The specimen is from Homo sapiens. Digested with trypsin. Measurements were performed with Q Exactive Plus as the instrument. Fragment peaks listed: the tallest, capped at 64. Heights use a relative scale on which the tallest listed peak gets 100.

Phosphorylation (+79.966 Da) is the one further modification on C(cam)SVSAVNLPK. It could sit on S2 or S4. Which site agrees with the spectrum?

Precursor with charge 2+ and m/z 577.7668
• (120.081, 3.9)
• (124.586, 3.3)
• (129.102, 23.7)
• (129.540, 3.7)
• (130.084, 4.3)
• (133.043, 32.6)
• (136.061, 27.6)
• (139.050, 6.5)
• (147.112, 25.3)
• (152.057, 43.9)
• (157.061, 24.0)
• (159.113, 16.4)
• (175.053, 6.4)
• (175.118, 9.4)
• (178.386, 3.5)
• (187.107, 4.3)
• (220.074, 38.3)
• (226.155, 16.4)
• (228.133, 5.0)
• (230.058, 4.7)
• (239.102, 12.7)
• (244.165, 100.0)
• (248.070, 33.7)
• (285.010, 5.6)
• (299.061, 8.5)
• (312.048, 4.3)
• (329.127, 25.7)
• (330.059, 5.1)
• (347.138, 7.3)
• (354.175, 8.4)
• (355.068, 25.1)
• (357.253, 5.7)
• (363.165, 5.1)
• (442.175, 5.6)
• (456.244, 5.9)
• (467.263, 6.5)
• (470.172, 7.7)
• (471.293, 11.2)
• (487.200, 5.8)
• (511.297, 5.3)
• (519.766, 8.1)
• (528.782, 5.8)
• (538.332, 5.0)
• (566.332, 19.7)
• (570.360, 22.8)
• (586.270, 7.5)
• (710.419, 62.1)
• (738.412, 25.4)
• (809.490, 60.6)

It sits on S4: C(cam)SVS(ph)AVNLPK. S4, not S2, is consistent with b2 at 248.070 and b3 at 347.138.

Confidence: near certain, 99%
Assigned peaks:
129.102: y1-H2O
130.084: y1-NH3
133.043: a1
147.112: y1
159.113: int SV-CO
187.107: int SV
220.074: a2
226.155: y2-H2O
228.133: int NL
230.058: b2-H2O
244.165: y2
248.070: b2
329.127: b3-H2O
347.138: b3
357.253: y3
471.293: y4
487.200: b5-H3PO4
528.782: precursor-H3PO4++
570.360: y5
586.270: b6-H3PO4
710.419: y7-H3PO4
809.490: y8-H3PO4